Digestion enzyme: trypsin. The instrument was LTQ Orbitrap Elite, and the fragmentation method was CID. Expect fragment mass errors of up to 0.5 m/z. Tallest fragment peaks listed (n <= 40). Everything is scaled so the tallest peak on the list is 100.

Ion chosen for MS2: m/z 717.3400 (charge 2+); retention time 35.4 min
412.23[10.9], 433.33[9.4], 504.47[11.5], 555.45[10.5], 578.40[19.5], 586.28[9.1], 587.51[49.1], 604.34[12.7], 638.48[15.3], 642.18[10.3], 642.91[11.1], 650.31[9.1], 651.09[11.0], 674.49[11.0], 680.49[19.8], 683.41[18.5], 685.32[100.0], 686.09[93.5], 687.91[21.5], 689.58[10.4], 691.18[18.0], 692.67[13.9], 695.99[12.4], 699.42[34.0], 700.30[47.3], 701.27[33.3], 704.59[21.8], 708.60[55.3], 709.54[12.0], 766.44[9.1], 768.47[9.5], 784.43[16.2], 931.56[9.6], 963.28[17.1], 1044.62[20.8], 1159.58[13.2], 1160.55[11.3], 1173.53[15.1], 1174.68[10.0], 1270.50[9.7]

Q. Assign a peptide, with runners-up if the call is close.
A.
* FIEIM[+15.9949]EQDHQK (0.99)

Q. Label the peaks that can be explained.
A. y3 = 412.23, y6 = 784.43, y7 = 931.56, y8 = 1044.62, y9 = 1173.53, y9++ = 587.51, b5 = 650.31, b9 = 1159.58, y6-H2O = 766.44, b10-NH3 = 1270.50, parent-H2O++ = 708.60, b9 13C = 1160.55, y9 13C = 1174.68

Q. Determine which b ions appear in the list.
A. b5 and b9.